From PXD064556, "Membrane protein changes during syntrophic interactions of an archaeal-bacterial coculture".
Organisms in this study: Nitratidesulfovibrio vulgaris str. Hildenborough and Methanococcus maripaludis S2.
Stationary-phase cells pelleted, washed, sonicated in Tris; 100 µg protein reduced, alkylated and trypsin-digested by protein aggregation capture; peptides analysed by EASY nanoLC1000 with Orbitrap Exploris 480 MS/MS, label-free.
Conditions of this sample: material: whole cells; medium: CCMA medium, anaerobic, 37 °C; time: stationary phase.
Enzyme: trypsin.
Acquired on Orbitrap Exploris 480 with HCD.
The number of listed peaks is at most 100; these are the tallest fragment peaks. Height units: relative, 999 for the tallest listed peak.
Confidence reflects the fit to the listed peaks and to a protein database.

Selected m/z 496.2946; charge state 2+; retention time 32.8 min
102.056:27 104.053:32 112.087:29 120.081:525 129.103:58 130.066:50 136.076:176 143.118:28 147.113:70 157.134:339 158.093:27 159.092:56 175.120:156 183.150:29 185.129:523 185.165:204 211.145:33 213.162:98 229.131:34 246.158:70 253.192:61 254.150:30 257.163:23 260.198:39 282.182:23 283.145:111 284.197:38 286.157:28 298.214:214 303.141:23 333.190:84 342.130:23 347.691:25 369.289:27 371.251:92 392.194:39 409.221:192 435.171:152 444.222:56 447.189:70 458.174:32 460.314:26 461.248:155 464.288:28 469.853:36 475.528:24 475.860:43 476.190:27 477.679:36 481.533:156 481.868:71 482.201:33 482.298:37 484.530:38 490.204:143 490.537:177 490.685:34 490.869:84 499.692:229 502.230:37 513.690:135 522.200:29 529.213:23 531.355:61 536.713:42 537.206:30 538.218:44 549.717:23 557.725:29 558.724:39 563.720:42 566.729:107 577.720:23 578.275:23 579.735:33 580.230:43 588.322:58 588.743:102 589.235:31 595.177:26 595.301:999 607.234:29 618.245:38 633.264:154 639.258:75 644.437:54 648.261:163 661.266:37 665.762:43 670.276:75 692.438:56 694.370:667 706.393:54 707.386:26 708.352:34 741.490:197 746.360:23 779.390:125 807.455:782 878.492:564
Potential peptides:
1. IALVWYAR	0.99
Theoretical neutral mass: 990.5651 Da
Precursor error: +9.6 ppm
Intensity explained: 50%
Protein: Aspartate ammonia-lyase (aspA, Q72AW9)
Protein's organism: Nitratidesulfovibrio vulgaris
Order not shown by the fragments: none
Peak identities: 112.087 -> imm R-NH3, 136.076 -> imm Y, 157.134 -> a2, 158.093 -> y1-NH3, 159.092 -> imm W, 175.120 -> y1, 185.129 -> b2, 185.165 -> LV-CO internal, 213.162 -> LV internal, 229.131 -> y2-NH3, 246.158 -> y2, 284.197 -> ALV internal, 286.157 -> VW internal, 298.214 -> b3, 347.691 -> y5^2, 392.194 -> y3-NH3, 409.221 -> y3, 578.275 -> y4-NH3, 595.301 -> y4, 694.370 -> y5, 807.455 -> y6, 878.492 -> y7